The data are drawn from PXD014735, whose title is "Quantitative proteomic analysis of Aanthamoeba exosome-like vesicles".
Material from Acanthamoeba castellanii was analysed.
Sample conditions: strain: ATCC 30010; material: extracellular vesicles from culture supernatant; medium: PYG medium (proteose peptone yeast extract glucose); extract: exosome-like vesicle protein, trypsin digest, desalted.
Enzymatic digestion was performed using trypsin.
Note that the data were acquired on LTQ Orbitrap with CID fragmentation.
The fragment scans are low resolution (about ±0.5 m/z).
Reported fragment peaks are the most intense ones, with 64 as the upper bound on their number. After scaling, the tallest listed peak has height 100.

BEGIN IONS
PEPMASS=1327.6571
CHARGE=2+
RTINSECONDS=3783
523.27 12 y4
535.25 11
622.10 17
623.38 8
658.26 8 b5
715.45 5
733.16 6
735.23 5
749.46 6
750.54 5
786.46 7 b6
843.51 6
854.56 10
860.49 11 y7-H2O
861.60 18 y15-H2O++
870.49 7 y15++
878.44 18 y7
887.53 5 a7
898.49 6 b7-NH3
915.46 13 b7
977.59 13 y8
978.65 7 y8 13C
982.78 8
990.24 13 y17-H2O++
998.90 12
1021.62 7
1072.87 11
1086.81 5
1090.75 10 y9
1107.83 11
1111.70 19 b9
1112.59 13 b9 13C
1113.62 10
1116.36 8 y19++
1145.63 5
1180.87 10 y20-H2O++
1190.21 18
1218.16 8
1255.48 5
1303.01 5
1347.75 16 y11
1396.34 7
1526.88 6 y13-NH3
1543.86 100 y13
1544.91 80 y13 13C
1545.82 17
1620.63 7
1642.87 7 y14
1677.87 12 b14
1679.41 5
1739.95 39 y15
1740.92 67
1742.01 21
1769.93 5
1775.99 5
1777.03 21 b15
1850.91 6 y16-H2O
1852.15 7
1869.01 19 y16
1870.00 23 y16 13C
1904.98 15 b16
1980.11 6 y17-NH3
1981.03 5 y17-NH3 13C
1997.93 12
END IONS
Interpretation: YLFAYQEPVPVEQLVQQVC[+57.0215]DTK
Certainty: very strong
Mods: carbamidomethylation on C19
Monoisotopic mass: 2653.3098 Da
Error: -3.8 ppm
Share of listed intensity explained: 62%
Bond coverage: 12 of 21
Residues whose order the peaks leave open: Y1-F3, A4-Y5, P10-V11, E12-Q13, Q17-V18, C19-K22